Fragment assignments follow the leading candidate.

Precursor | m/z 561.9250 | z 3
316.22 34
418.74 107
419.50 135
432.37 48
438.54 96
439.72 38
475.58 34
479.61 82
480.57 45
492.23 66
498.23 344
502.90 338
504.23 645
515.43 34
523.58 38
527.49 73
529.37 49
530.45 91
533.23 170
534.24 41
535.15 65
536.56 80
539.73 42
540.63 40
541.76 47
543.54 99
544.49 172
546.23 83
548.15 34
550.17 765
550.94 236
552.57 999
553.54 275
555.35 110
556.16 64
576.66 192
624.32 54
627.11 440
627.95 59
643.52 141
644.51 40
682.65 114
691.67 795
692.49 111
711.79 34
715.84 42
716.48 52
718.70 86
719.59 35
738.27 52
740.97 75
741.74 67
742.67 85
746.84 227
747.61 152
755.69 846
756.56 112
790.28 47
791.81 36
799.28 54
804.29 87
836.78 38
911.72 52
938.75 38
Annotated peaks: 438.54 y7++ | 502.90 y8++ | 576.66 y9++ | 627.11 y10++ | 691.67 y11++ | 504.23 y12+++ | 432.37 b4 | 533.23 b5 | 492.23 b9++ | 546.23 y4-H2O | 755.69 y12++ or b13++ | 534.24 b5 M+1
Possible identities:
* SSQETFESSHEIFR: 99%
Modifications: none
Molecular formula: C72H106N20O27
Theoretical neutral mass: 1682.7536 Da
Intensity explained: 38%
Bonds covered: 7 of 13
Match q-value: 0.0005
Residues the ladder does not order: H10-R14

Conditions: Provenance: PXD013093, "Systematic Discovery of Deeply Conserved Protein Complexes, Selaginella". This sample is of Selaginella moellendorffii origin. Sample details: run type: fraction series; material: green tissue; extract: native protein extract, size exclusion chromatography; fraction: SEC fraction 23. The digesting enzyme was trypsin. Spectrometer: Orbitrap Fusion Lumos. Expect fragment mass errors of up to 0.5 m/z.